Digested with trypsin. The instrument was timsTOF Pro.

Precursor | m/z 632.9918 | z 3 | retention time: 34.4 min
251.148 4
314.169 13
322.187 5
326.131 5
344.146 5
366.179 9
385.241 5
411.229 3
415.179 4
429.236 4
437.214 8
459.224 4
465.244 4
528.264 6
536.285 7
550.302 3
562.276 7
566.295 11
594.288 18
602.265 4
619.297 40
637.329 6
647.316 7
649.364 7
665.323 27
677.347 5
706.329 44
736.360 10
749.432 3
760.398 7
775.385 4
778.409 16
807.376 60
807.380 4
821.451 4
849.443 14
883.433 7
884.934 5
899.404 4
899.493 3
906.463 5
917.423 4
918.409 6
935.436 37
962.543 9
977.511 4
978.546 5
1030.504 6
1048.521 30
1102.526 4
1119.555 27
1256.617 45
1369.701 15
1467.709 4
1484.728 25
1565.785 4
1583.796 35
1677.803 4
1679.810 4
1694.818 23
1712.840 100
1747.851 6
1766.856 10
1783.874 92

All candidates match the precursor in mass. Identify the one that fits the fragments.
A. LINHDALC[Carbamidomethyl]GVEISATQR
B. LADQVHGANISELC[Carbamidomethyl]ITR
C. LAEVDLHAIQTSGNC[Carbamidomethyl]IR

Option: C; peptide: LAEVDLHAIQTSGNC[Carbamidomethyl]IR. A count of matched b and y ions gives 1 for A, 2 for B and 17 for C.

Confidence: almost certain, 99%
Fragment annotation: 1712.840 -> y15, 1783.874 -> y16, 807.376 -> y7, 1256.617 -> y11, 706.329 -> y6, 619.297 -> y5, 935.436 -> y8, 1583.796 -> y14, 1048.521 -> y9, 1119.555 -> y10, 1484.728 -> y13, 1694.818 -> y15-H2O, 778.409 -> b7, 1369.701 -> y12, 849.443 -> b8, 314.169 -> b3, 1766.856 -> y16-NH3, 366.179 -> int(DLH), 437.214 -> int(DLHA), 883.433 -> y16-H2O(2+), 562.276 -> y4, 760.398 -> b7-H2O, 918.409 -> y8-NH3, 528.264 -> b5, 1030.504 -> y9-H2O, 344.146 -> int(EVD), 322.187 -> int(LHA), 1467.709 -> y13-NH3, 251.148 -> int(LH), 465.244 -> int(VDLH), 821.451 -> a8, 917.423 -> y8-H2O, 1102.526 -> y10-NH3, 415.179 -> int(AEVD), 1565.785 -> y14-H2O